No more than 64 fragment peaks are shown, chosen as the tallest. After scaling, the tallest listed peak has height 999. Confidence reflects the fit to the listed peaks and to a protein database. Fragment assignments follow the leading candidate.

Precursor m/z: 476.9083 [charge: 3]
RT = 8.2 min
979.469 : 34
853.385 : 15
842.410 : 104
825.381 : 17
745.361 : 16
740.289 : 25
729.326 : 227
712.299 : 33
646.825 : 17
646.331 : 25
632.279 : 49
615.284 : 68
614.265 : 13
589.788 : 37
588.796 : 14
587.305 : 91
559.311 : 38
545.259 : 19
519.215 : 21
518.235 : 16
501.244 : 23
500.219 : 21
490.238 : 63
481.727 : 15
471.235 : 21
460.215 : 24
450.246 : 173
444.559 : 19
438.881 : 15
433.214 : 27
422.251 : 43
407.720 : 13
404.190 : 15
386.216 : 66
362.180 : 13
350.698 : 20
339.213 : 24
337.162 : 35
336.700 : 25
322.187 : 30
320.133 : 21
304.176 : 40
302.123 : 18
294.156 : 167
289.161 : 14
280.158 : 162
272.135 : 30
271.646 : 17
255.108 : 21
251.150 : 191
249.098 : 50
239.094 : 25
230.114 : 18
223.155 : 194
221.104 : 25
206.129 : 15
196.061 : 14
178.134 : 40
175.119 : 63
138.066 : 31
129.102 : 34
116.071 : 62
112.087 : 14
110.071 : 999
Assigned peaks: 116.07 (y1), 230.11 (y2), 386.22 (y3), 501.24 (y4), 615.28 (y5), 729.33 (y6), 842.41 (y7), 979.47 (y8), 490.24 (y8++), 589.79 (y10++), 646.33 (y11++), 251.15 (b2), 322.19 (b3), 450.25 (b4), 587.31 (b5), 294.16 (b5++), 350.70 (b6++), 407.72 (b7++), 712.30 (y6-NH3), 825.38 (y7-NH3), 481.73 (y8-NH3++), 545.26 (y9-H2O++), 304.18 (b3-H2O), 433.21 (b4-NH3), 223.16 (a2), 422.25 (a4), 559.31 (a5), 471.24 (precursor-NH3+++), 272.14 (internal-DR), 337.16 (internal-AQH), 500.22 (internal-NNDR), 110.07 (H immonium), 112.09 (R-NH3 immonium)
Putative IDs:
1. HLAQHLNNDRNP: secure, 99%
Modifications: none
Molecular formula: C59H93N23O19
Calculated monoisotopic mass: 1427.7018 Da
Share of listed intensity explained: 77%
From protein: Semenogelin-1 (SEMG1, P04279)
Position in protein: 448-459

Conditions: The sample was taken from Homo sapiens. Development of a multiplex selected reaction monitoring assay for 15 human tissue kallikreins using synthetic heavy-labeled peptides. Performance was tested on several mass spectrometers and on seminal plasma, sweat and cervico-vaginal fluid. Sample details: material: seminal plasma. Precursors were fragmented using HCD.